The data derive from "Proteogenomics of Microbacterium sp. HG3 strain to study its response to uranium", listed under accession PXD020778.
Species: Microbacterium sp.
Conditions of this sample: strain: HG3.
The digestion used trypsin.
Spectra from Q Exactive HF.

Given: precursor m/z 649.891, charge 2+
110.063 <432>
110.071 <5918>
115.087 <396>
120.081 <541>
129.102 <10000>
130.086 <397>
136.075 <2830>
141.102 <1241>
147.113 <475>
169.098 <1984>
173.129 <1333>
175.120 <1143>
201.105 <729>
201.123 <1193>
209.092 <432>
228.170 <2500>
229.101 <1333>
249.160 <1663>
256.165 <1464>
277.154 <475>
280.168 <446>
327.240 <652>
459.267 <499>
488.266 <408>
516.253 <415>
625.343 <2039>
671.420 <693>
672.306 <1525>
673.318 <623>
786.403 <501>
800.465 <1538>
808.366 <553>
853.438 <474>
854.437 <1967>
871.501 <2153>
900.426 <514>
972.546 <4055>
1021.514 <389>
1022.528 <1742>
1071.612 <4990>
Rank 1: VKVTAEVIGNLR, probability 0.99
Modified residues: none
Formula: C57H103N17O17
Monoisotopic mass: 1297.7718 Da
Intensity explained: 29%
Backbone bonds with an ion: 7 of 11
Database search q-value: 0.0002
Observed mass: 1297.767 Da
Order not fixed by the main ion series: V1-K2, V7-I8, G9-L11
Assigned peaks:
  175.120 y_1
  459.267 y_4
  671.420 y_6
  800.465 y_7
  871.501 y_8
  972.546 y_9
  1071.612 y_10
  228.170 b_2
  327.240 b_3